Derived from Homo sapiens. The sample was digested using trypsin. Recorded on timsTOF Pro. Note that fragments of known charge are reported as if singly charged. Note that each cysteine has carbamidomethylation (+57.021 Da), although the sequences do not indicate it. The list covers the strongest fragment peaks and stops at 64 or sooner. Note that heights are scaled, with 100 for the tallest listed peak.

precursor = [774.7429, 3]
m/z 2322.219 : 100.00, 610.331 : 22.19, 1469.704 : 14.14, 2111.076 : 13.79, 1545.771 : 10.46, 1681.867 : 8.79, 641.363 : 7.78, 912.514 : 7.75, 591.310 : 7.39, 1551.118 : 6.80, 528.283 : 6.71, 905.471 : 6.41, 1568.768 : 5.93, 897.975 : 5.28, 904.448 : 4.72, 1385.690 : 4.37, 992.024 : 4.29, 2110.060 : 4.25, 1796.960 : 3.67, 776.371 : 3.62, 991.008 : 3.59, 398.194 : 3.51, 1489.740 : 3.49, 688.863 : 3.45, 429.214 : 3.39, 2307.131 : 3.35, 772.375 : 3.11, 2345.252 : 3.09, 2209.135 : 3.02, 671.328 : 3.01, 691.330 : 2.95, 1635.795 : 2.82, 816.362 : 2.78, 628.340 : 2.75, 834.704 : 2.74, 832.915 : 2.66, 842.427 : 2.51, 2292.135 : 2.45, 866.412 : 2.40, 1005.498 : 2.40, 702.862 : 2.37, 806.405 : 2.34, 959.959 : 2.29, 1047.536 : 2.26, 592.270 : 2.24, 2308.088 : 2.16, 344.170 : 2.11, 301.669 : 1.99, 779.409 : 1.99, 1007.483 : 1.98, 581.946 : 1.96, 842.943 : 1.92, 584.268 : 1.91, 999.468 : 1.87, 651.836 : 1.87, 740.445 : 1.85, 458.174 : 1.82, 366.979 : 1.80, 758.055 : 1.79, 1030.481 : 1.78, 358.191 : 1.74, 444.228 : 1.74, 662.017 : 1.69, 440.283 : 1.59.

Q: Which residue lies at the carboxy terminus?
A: Arginine (R)

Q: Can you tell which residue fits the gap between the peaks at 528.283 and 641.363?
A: For a gap of 113.080, the match is leucine or isoleucine (L/I), with residue mass 113.084.

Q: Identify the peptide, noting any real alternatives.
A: LVEWIIVQCGPDVGRPDRGR
Posterior probability: 99%

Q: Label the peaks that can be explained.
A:
int. EWI	429.21
b_4	528.28
y_11++	591.31
b_5	641.36
y_12++	671.33
y_14-NH3++	776.37
y_15-NH3++	832.92
y_16++	897.98
y_8	912.51
y_17++	991.01
y_13	1469.70
y_14	1568.77
y_15	1681.87
y_18	2110.06
y_19	2209.14
p	2322.22

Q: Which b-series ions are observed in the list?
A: b4 and b5.

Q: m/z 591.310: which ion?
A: m/z 591.310 = y_11++; the last 11 residues (GPDVGRPDRGR), charge 2+.

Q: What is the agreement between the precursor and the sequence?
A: The computed m/z is 774.7427; the error is therefore +0.3 ppm.